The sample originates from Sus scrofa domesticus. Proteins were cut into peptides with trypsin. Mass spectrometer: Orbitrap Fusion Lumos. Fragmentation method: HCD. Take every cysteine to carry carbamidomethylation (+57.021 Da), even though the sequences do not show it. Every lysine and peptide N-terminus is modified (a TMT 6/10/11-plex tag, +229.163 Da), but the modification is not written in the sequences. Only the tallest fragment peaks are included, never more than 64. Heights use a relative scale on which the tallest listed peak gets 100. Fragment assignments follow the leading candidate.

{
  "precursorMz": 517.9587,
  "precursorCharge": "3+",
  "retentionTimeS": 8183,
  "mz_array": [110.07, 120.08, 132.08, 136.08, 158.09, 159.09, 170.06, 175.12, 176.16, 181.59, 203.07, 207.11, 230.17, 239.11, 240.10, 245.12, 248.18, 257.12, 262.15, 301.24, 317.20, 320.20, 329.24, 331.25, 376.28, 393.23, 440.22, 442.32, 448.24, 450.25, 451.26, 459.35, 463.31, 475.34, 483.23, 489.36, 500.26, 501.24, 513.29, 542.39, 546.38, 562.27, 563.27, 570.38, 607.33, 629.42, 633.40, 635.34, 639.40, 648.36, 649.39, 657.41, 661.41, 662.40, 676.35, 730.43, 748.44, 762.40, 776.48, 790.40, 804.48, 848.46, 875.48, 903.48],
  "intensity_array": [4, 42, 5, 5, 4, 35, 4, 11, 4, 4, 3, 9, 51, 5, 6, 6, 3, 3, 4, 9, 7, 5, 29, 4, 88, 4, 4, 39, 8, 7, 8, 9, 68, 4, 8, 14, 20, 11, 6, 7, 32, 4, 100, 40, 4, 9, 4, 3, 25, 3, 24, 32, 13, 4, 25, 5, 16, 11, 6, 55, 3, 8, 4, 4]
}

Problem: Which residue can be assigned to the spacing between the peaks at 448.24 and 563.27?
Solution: Peak-to-peak difference 115.03; matches aspartate (D), residue mass 115.03.

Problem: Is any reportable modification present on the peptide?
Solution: Modifications to report: none.

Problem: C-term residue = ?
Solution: Lysine, written K.

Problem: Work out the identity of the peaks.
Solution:
* 376.28 = y1 +K
* 463.31 = y2 +S
* 649.39 = y3 +W
* 317.20 = b1 +S
* 448.24 = b2 +M
* 563.27 = b3 +D
* 676.35 = b4 +I
* 790.40 = b5 +N
* 903.48 = b6 +L
* 648.36 = a4
* 762.40 = a5
* 875.48 = a6
* 159.09 = immonium W
* 230.17 = cleaved tag

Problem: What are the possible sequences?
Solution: SMDINLWSK (very high)
Further peaks fit a co-eluting peptide: VLQSFSDGLK, 3+, precursor 517.98. Ions: b2 442.32, y2 489.36, y3 546.38, b3 570.38, b4 657.41, y4 661.41, y5 748.44, b5 804.48